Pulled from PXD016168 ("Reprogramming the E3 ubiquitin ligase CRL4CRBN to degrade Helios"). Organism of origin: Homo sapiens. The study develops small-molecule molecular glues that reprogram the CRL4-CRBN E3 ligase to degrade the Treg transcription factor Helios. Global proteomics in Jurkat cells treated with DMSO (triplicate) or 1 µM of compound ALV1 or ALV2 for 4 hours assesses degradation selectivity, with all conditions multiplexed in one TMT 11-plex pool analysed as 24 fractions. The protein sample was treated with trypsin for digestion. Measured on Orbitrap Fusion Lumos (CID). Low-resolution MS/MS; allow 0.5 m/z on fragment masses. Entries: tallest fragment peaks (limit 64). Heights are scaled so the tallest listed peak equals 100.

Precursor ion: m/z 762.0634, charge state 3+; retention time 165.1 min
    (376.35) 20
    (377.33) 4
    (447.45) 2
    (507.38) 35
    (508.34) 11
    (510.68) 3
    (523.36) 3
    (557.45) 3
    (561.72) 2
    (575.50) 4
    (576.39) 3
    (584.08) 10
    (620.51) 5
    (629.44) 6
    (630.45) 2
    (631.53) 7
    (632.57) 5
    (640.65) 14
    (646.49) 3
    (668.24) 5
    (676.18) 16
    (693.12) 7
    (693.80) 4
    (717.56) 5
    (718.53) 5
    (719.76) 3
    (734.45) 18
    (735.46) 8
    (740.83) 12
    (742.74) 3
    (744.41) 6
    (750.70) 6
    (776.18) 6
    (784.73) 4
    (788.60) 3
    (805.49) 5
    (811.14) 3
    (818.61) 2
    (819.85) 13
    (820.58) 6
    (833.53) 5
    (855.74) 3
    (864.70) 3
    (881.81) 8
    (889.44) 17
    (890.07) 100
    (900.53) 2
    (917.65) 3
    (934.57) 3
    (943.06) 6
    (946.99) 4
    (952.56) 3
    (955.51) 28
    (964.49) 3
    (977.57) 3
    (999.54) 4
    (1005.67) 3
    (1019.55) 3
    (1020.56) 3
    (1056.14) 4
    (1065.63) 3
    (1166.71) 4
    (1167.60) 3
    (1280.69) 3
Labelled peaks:
* 376.35 = y1+ +K[TMT6plex]
* 507.38 = y2+ +M
* 620.51 = y3+ +L
* 734.45 = y4+ +N
* 934.57 = y6+ +EA
* 1005.67 = y7+ +A
* 818.61 = y13++
* 833.53 = b6+
* 1019.55 = b8+ +DA
* 1166.71 = b9+ +F
* 584.08 = b9++
* 640.65 = b10++ +L
* 676.18 = b11++ +A
* 740.83 = b12++ +E
* 889.44 = b15++ +ANL
* 377.33 = y1+ 13C
* 508.34 = y2+ 13C
* 735.46 = y4+ 13C
* 1167.60 = b9+ 13C
Candidates:
- [TMT6plex]-QGSM[Oxidation]SPDAFLAEANLMK[TMT6plex] - very strong, 99%
PTMs: a TMT 6/10/11-plex tag on the N-terminus, oxidation on M4 and a TMT 6/10/11-plex tag on K17
Formula: C93[13C]8H164N22[15N]2O31S2
Calculated monoisotopic mass: 2283.1645 Da
Precursor mass error: +1.7 ppm
Explained intensity: 39%
Protein: Tyrosine-protein kinase Lck (LCK, P06239)
Protein's organism: Homo sapiens
Observed mass: 2283.168 Da
Order not fixed by the main ion series: Q1-M4, S5-P6, D7-A8